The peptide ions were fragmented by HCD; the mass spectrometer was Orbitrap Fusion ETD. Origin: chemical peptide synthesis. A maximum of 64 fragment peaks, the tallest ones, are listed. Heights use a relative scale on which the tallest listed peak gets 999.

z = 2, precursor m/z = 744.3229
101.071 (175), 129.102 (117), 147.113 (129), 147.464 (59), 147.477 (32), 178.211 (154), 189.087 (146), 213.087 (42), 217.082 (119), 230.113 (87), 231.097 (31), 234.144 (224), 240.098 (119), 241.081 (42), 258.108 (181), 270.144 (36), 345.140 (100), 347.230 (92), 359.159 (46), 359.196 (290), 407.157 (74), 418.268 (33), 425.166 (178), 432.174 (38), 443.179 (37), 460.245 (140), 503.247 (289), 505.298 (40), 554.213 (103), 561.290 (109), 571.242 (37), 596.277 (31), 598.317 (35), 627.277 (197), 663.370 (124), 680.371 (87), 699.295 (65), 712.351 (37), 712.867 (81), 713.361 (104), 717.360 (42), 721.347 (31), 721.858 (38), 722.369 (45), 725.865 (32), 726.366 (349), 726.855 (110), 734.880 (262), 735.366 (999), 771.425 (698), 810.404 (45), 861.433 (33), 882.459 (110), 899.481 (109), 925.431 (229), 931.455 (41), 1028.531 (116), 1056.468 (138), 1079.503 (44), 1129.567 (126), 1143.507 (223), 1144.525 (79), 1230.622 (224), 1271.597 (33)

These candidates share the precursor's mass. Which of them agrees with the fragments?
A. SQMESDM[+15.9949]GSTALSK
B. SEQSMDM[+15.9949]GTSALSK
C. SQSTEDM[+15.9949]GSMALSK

The answer is B. Count of matched b and y ions: 8 for A, 13 for B and 4 for C.

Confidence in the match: near certain
Assigned peaks: 101.071: Q immonium, 129.102: y1-H2O, 147.113: y1, 189.087: a2, 217.082: b2, 234.144: y2, 345.140: b3, 347.230: y3, 359.196: int SALS, 418.268: y4, 432.174: b4, 505.298: y5, 627.277: y12-H2O^2+, 663.370: y7, 810.404: y8, 861.433: y9-CH4SO, 925.431: y9, 1056.468: y10, 1079.503: y11-CH4SO, 1143.507: y11, 1144.525: y11 iso1